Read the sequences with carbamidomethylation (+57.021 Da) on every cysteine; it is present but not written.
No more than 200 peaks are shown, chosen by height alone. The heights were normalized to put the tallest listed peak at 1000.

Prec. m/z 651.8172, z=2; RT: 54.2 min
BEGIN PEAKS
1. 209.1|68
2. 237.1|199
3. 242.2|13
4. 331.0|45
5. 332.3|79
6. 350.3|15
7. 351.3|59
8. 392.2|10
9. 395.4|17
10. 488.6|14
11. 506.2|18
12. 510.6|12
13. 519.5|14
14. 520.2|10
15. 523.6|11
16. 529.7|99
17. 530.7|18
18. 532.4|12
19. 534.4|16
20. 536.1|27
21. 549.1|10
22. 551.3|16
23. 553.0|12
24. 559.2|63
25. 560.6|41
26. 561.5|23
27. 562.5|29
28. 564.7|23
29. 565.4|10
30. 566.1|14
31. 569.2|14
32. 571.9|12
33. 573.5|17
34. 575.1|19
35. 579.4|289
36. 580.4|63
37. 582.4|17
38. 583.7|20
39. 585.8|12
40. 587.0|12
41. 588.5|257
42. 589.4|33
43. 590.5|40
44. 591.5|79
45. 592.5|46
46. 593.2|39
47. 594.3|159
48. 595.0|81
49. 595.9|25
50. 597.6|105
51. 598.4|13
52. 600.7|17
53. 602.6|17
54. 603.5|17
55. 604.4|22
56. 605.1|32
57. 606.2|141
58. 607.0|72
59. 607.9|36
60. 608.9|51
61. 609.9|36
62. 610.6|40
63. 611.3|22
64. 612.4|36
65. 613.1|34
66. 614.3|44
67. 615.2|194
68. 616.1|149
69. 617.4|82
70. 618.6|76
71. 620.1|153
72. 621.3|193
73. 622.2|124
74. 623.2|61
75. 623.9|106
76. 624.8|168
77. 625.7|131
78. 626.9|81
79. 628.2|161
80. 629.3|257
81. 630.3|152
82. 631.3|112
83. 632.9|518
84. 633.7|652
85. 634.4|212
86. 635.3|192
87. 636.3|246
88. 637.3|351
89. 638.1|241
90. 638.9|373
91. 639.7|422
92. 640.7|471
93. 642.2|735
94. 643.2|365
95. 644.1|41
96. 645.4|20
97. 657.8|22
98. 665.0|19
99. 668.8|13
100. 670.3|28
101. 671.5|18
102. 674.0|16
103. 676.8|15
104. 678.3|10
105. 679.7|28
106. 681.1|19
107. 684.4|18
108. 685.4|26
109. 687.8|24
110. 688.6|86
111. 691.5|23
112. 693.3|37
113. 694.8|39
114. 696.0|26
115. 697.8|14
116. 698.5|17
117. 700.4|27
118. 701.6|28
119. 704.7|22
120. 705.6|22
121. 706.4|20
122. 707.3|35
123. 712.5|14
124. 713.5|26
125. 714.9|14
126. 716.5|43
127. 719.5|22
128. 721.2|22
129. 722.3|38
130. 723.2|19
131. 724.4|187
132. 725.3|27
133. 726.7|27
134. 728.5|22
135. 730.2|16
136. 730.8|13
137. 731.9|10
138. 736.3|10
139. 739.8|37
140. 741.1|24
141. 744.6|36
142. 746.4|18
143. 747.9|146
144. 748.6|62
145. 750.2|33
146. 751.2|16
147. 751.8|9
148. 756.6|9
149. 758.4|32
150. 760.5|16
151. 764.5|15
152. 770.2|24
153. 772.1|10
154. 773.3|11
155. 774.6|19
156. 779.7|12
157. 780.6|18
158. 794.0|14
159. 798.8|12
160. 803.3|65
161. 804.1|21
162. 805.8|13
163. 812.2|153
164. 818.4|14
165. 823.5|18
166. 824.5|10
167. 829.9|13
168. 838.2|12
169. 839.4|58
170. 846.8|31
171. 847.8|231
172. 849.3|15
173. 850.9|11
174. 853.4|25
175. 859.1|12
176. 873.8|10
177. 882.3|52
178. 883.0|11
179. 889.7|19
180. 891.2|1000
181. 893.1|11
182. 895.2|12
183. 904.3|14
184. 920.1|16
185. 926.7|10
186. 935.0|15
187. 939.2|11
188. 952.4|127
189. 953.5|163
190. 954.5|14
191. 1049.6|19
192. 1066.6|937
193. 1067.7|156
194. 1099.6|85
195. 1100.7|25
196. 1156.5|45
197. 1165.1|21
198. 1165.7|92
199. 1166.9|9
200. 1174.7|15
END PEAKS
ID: HVLNDCNVFGK [0.98]
PTMs: only the fixed ones
Calculated monoisotopic mass: 1301.6187 Da
Explained intensity: 18%
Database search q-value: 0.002
Residues whose order the peaks leave open: C6-N7
Annotated peaks: 209.1 a2, 237.1 b2, 332.3 b3-H2O, 351.3 y3, 579.4 b5, 580.4 b5+i, 722.3 b6-NH3, 723.2 b6-NH3+i, 724.4 y6, 725.3 y6+i, 839.4 y7, 853.4 b7, 952.4 b8, 953.5 y8, 954.5 y8+i, 1066.6 y9, 1067.7 y9+i, 1099.6 b9, 1100.7 b9+i, 1156.5 b10, 1165.7 y10, 1166.9 y10+i

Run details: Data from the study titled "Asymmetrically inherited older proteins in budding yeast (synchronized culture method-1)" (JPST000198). Organism of origin: Saccharomyces cerevisiae. The peptides result from digestion with trypsin. The spectra were recorded on LTQ Orbitrap. Fragment m/z values are accurate only to about 0.5.